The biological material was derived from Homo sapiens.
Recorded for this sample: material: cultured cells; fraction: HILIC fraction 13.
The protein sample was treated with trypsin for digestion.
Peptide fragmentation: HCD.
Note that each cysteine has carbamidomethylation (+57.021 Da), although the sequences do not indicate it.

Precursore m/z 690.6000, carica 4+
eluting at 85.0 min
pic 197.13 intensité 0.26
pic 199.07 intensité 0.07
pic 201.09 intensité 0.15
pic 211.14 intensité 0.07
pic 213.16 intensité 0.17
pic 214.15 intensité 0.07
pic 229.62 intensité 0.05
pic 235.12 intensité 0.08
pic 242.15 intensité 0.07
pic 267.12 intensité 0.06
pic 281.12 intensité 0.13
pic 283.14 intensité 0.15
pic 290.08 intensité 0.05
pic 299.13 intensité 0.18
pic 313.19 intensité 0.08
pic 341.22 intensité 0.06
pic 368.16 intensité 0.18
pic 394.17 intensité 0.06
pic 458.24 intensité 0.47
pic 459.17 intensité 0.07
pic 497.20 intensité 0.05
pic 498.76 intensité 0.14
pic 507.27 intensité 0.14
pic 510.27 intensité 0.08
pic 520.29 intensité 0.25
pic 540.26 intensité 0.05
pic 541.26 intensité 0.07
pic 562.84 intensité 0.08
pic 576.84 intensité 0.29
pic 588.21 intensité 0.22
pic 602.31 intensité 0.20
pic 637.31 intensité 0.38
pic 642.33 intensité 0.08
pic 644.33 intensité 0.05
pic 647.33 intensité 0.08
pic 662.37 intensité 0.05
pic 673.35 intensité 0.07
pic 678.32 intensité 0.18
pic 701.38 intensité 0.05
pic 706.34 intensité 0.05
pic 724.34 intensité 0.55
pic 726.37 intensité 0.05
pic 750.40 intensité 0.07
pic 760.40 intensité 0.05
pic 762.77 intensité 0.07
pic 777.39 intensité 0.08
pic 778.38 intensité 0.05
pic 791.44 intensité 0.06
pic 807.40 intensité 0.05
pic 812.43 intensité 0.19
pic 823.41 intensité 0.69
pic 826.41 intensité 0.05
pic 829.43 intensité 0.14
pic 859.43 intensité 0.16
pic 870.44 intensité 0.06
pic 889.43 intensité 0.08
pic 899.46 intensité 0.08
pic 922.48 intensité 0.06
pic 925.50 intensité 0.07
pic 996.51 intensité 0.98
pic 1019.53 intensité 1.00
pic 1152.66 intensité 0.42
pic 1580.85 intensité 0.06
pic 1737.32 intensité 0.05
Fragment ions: 540.26 [y4+], 637.31 [y5+ +P], 724.34 [y6+ +S], 823.41 [y7+ +V], 922.48 [y8+ +V], 1019.53 [y9+ +P], 510.27 [y9++], 829.43 [b8+], 520.29 [b10++ +PL], 1152.66 [b11+ +L], 576.84 [b11++], 706.34 [y6-H2O+], 211.14 [b2-NH3+], 812.43 [b8-NH3+], 197.13 [internal-PV], 290.08 [internal-CE]
Possible identities:
1) KVVDKGSDPLLPSN(deam)CEPVVSPSMFR (tentative)
2) KVVDKGSDPLLPSNCEPVVSPSMFR isolated at M+1 (doubtful)
Observed mass: 2758.371 Da